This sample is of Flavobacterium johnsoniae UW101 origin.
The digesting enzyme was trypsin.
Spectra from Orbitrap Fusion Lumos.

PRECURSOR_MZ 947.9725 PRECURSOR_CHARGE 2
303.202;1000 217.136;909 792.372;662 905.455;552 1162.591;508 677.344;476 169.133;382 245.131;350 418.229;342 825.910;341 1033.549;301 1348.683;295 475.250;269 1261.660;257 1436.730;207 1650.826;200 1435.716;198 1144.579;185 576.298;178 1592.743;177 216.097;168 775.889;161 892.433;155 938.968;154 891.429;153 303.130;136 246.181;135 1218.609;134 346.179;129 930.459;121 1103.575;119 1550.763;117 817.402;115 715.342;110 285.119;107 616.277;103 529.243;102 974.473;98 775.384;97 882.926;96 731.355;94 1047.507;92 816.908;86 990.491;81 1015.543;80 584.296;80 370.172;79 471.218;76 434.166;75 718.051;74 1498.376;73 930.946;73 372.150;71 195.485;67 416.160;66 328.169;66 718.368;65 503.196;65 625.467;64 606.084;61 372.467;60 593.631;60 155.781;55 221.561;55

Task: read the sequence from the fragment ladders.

Precursor record: m/z 947.9725 | charge 2+ | neutral mass 1893.930 Da.

y series, read from the C-terminus, beginning at water plus a proton (19.018):
y2 246.181: +227.163 = tentatively K + V, order unknown
y3 303.202: +57.021 = G
y4 418.229: +115.027 = a gap consistent with D
y5 475.250: +57.021 = G
y6 576.298: +101.048 = T
y7 677.344: +101.046 = T
y8 792.372: +115.028 = D
y9 905.455: +113.083 = L/I
y10 1033.549: +128.094 = K
y11 1162.591: +129.042 = E
y12 1261.660: +99.069 = V
y13 1348.683: +87.023 = S
y14 1435.716: +87.033 = S
y16 1650.826: +215.110 = tentatively K + S, or N + T, or Q + S, order unknown
Whole peptide (MH+) minus the last y ion: 244.11 = tentatively F + P, or L/I + M, order unknown

b ions: N-terminus first, starting mass one proton (1.007):
b2 245.131: +244.124 = tentatively F + P, or L/I + M, order unknown
b3 346.179: +101.048 = T
b? 990.491: +644.312 = residues left unassigned
b? 1103.575: +113.084 = L/I
b? 1218.609: +115.034 = D
b? 1592.743: +374.134 = residues left unassigned
Delta mass, final b ion to full peptide (MH+ minus water): 284.18 = tentatively K + R, order unknown

Between the cleavages of b 346.179 and y 1435.716, by the precursor mass: 114.05 = N

That gives [244.124 Da]TNSSVEKLDTTG[115.027 Da]G[227.163 Da]; these steps do not settle the rest. Mass does not tell L from I, so L stands for either.

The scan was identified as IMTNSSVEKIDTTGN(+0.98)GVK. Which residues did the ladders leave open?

244.124 Da is IM, whose residues add up to 244.125.
115.027 Da is N(+0.98), whose residues add up to 115.027.
227.163 Da is VK, whose residues add up to 227.163.
Its calculated mass is 1893.935 Da, and the precursor gives 1893.930.

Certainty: firm, 99%
Peak labels:
y3: 303.202
a2: 217.136
y8: 792.372
y9: 905.455
y11: 1162.591
y7: 677.344
b2: 245.131
y4: 418.229
y16++: 825.910
y10: 1033.549
y13: 1348.683
y5: 475.250
y12: 1261.660
y14 iso1: 1436.730
y16: 1650.826
y14: 1435.716
y11-H2O: 1144.579
y6: 576.298
b15: 1592.743
internal TN: 216.097
y15++ iso1: 775.889
precursor-H2O++: 938.968
y17++: 891.429
internal TNS: 303.130
y2: 246.181
b11: 1218.609
b3: 346.179
b10: 1103.575
y16-NH3++: 817.402
b7-H2O: 715.342
internal TNS-H2O: 285.119
b6-H2O: 616.277
b5-H2O: 529.243
y15++: 775.384
y17-NH3++: 882.926
y16-H2O++: 816.908
b9: 990.491
y10-H2O: 1015.543
internal MTNS: 434.166
b3-H2O: 328.169
y14++: 718.368